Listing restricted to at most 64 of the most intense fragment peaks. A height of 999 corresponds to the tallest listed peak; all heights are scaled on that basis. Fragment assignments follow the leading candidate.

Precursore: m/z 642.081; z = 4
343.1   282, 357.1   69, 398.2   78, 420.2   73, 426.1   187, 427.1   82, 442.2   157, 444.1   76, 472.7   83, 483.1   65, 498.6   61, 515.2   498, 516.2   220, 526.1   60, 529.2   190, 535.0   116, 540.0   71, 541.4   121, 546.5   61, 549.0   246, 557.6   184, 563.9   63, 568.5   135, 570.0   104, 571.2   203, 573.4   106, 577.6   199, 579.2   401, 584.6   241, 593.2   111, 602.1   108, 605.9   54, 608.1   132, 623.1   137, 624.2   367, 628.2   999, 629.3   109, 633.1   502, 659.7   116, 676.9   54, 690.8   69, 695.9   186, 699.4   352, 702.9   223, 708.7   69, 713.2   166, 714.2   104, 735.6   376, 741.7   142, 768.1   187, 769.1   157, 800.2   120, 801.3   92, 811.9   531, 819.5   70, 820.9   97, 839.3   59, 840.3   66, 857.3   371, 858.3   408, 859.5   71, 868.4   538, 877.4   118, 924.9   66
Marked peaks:
343.1 → y3
442.2 → y4
515.2 → b3
516.2 → b3 13C
571.2 → y5
628.2 → y6
629.3 → y6 13C
690.8 → b12-H2O++
699.4 → y7
768.1 → y14++
811.9 → y15++ or b14-H2O++
820.9 → b14++
839.3 → b7-H2O
857.3 → b7
868.4 → b15-H2O++
877.4 → b15++
924.9 → b16-H2O++
Candidates, best first:
* (+229.16)-TALPTSGSST(+79.97)GELELLAGEVPAR (confidence 0.40)
* (+229.16)-TALPTSGSS(+79.97)TGELELLAGEVPAR (confidence 0.35)
* (+229.16)-TALPTS(+79.97)GSSTGELELLAGEVPAR (confidence 0.10)
* (+229.16)-TALPTSGS(+79.97)STGELELLAGEVPAR (confidence 0.10)
The site of the modification is ambiguous.
Precursor neutral mass: 2564.295 Da

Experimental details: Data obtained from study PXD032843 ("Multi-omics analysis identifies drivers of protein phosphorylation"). Sample from Mus musculus. Sample conditions: strain: Collaborative Cross strains (mixed in multiplex); material: liver; treatment: fasted 6 hours; extract: Fe-NTA phosphopeptide enrichment; multiplexed samples: male and female mice of 58 Collaborative Cross strains plus pooled reference. Proteolytic enzyme: trypsin. Precursors were fragmented using CID. Fragment masses are of low resolution, good to about 0.5 m/z.